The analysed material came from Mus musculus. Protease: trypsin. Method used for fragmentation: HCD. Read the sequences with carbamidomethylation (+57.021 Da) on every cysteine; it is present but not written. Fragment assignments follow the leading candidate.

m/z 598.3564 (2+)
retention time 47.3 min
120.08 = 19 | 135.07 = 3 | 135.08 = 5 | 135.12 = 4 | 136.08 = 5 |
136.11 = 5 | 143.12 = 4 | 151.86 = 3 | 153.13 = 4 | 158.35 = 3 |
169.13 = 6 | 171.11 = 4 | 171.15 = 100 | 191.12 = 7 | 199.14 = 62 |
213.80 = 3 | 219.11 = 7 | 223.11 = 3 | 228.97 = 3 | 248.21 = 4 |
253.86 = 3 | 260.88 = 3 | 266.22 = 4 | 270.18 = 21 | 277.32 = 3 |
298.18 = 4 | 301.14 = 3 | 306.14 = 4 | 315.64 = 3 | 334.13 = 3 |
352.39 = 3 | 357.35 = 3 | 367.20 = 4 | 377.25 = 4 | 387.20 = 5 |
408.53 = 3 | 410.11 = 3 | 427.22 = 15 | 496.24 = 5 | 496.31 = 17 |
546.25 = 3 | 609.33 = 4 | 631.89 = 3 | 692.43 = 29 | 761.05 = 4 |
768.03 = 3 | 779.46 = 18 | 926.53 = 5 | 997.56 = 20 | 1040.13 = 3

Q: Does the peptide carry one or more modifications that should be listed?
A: Yes. Modification(s): a heavy SILAC label on K11.

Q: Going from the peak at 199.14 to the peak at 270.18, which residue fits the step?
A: Between the peaks lies a gap of 71.04, matching alanine (A), for which the residue mass is 71.04.

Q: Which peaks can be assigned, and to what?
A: 153.13 y1 | 266.22 y2 | 496.31 y4 | 692.43 y6 | 779.46 y7 | 926.53 y8 | 997.56 y9 | 199.14 b2 | 270.18 b3 | 135.12 y1-H2O | 136.11 y1-NH3 | 248.21 y2-H2O | 377.25 y3-H2O | 171.15 a2 | 143.12 int(VA-CO) | 171.11 int(VA) | 191.12 int(AF-CO) | 219.11 int(AF) | 298.18 int(PVT) | 306.14 int(AFS) | 427.22 int(PVTE) | 120.08 F immonium

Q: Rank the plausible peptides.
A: {"VVAFSPVTELK[+6.0201]": "confident"}

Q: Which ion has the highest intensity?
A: The peak at m/z 171.15 belongs to a2, i.e. the first 2 residues (VV), charge 1+, minus CO.